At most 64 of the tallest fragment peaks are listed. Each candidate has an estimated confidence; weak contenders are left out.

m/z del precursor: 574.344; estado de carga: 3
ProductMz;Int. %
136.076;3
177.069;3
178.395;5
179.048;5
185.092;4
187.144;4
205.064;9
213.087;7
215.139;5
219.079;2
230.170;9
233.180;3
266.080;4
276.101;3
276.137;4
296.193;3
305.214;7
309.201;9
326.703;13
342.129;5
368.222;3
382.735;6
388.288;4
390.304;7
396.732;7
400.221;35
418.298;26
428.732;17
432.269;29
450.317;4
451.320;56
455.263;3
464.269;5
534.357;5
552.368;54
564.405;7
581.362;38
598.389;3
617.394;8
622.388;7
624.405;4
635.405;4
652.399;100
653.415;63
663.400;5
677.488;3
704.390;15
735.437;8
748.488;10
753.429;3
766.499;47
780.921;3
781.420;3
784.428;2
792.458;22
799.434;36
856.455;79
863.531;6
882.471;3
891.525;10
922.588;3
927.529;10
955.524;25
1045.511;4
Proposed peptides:
  [TMTpro]-LYAM[Oxidation]GVLTTK[TMTpro] (99%)
Calculated monoisotopic mass: 1720.0090 Da | Intensity explained: 72% | Bond coverage: 9 of 9 | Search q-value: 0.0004 | Source protein: U3 small nucleolar ribonucleoprotein protein IMP3 (IMP3, P32899) | Position in protein: 82-91 | Organism: Saccharomyces cerevisiae | Residues whose order the peaks leave open: none
Peak labels: {"Y immonium": 136.076, "int M[Oxidation]G-CO": 177.069, "int LT-CO": 187.144, "int M[Oxidation]G": 205.064, "int LT": 215.139, "int AM[Oxidation]": 219.079, "int AM[Oxidation]G": 276.101, "tag ion": 305.214, "a1": 390.304, "b1": 418.298, "y1": 451.320, "y2-H2O": 534.357, "y2": 552.368, "b2": 581.362, "a3": 624.405, "y3-H2O": 635.405, "b3": 652.399, "y3": 653.415, "b4-CH4SO": 735.437, "y4-H2O": 748.488, "y4": 766.499, "b4-H2O": 781.420, "b5-CH4SO": 792.458, "b4": 799.434, "b5": 856.455, "b6-CH4SO": 891.525, "y6": 922.588, "a6": 927.529, "b6": 955.524}

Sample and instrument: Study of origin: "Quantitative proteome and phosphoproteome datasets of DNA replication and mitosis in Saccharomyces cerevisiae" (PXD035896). This sample is of Saccharomyces cerevisiae origin. Conditions of this sample: strain: W303; material: cells; genotype: wild type; medium: YEPD (yeast extract, peptone, glucose); method: TMT isobaric labelling. Cleavage enzyme: trypsin. Tandem mass spectra were obtained by HCD.